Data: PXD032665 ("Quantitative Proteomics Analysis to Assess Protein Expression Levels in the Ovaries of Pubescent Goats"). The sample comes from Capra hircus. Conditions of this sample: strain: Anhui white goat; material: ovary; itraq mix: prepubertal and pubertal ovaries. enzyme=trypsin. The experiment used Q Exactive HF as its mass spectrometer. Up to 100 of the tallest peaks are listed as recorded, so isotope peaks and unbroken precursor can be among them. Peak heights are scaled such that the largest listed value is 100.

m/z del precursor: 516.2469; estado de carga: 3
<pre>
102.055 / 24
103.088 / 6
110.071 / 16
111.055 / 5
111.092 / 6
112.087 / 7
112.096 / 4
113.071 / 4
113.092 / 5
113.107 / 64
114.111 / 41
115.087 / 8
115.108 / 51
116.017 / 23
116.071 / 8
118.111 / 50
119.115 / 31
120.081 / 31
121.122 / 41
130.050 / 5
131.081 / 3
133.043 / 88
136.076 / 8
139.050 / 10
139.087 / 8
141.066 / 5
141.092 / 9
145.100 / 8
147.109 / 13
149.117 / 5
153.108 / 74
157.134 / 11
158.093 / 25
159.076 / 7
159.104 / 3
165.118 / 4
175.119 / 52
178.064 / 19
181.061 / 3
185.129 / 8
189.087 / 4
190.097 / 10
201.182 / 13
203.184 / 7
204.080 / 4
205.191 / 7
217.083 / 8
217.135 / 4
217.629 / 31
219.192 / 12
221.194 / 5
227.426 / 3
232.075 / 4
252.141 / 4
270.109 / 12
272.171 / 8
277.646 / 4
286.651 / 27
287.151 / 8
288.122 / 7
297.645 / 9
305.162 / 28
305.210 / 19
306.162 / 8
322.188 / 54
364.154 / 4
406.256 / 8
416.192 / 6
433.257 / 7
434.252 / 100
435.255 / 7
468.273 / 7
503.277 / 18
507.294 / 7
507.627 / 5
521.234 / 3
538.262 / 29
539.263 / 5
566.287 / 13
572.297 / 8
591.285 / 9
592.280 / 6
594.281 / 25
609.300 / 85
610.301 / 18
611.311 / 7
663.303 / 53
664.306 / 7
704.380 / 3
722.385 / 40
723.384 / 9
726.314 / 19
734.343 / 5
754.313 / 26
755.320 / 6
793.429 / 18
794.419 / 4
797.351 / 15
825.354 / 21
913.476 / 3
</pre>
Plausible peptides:
1) [iTRAQ8plex]-EC[Carbamidomethyl]C[Carbamidomethyl]AIASEFR [0.99]
Modified residues: an iTRAQ 8-plex tag on the N-terminus, carbamidomethylation on C2 and carbamidomethylation on C3; Theoretical neutral mass: 1545.7223 Da; Error: -2.2 ppm; Backbone bonds with an ion: 8 of 9; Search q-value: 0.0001; Neutral mass: 1545.719 Da; Order taken from the database: S7-E8
Interpreted peaks: immonium E (102.055) | immonium R-NH3 (112.087) | tag reporter (113.107) | tag reporter (114.111) | tag reporter (115.108) | tag reporter (118.111) | tag reporter (119.115) | tag reporter (121.122) | internal-AS-CO (131.081) | immonium C(cam) (133.043) | internal-AS-H2O (141.066) | internal-AI-CO (157.134) | y1-NH3 (158.093) | internal-AS (159.076) | y1 (175.119) | internal-AI (185.129) | internal-SE-CO (189.087) | internal-C[Carbamidomethyl]A-CO (204.080) | internal-SE (217.083) | internal-C[Carbamidomethyl]A (232.075) | y2-NH3 (305.162) | y2-NH3 isotope (306.162) | y2 (322.188) | a1 (406.256) | b1 (434.252) | b1 isotope (435.255) | y4-NH3 (521.234) | y4 (538.262) | y4 isotope (539.263) | a2 (566.287) | y5-H2O (591.285) | y5-NH3 (592.280) | b2 (594.281) | y5 (609.300) | y5 isotope (610.301) | y6-H2O (704.380) | y6 (722.385) | y6 isotope (723.384) | a3 (726.314) | b3 (754.313) | b3 isotope (755.320) | y7 (793.429) | b4 (825.354)